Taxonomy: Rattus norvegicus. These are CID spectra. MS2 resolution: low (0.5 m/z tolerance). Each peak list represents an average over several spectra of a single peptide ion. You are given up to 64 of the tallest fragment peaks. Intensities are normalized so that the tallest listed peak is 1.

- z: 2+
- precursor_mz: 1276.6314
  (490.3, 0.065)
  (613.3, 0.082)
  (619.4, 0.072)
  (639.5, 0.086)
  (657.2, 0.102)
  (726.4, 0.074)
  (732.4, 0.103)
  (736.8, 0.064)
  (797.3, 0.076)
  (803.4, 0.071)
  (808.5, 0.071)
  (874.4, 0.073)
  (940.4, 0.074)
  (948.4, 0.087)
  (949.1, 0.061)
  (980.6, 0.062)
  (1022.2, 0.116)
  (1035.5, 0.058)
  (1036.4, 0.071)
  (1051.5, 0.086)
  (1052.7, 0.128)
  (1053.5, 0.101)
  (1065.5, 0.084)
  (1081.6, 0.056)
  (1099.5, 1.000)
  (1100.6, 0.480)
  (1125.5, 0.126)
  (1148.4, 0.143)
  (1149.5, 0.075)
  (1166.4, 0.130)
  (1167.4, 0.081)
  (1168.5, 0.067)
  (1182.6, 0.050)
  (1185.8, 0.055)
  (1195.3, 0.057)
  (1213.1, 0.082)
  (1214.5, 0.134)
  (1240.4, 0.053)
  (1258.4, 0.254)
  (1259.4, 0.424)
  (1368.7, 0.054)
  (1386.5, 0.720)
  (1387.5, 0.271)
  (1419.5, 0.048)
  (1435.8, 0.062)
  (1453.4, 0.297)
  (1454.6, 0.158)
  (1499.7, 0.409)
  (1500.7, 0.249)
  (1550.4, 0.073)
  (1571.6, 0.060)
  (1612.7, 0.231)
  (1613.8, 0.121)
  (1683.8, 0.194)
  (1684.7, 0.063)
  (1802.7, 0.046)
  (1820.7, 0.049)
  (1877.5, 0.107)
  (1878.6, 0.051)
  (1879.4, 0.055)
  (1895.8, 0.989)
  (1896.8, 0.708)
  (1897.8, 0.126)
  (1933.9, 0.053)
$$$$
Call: FFQSFPDALIDGDPQAALEELTK
Confidence in the match: 0.99
PTMs: none
Molecular formula: C117H174N26O38
Calculated monoisotopic mass: 2551.2482 Da
Explained intensity: 73%
Protein: Protein SGT1 homolog (Sugt1, B0BN85)
Protein positions: 14-36
Taxon: Rattus norvegicus
Order not fixed by the main ion series: F1-Q3, P6-D7, D11-G12, P14-Q15, E20-K23
Peak assignments: [(490.3, "y4"), (619.4, "y5"), (657.2, "b5"), (732.4, "y6"), (803.4, "y7"), (874.4, "y8"), (940.4, "b8"), (948.4, "y18^2"), (1022.2, "y19^2"), (1035.5, "b9-H2O"), (1036.4, "b9-NH3"), (1065.5, "y20^2"), (1081.6, "y10-H2O"), (1099.5, "y10"), (1100.6, "y10 13C"), (1148.4, "b10-H2O"), (1166.4, "b10"), (1167.4, "b10 13C"), (1214.5, "y11"), (1386.5, "y13"), (1387.5, "y13 13C"), (1453.4, "b13"), (1454.6, "b13 13C"), (1499.7, "y14"), (1500.7, "y14 13C"), (1612.7, "y15"), (1613.8, "y15 13C"), (1683.8, "y16"), (1684.7, "y16 13C"), (1802.7, "b17-H2O"), (1820.7, "b17"), (1895.8, "y18"), (1896.8, "y18 13C"), (1933.9, "b18")]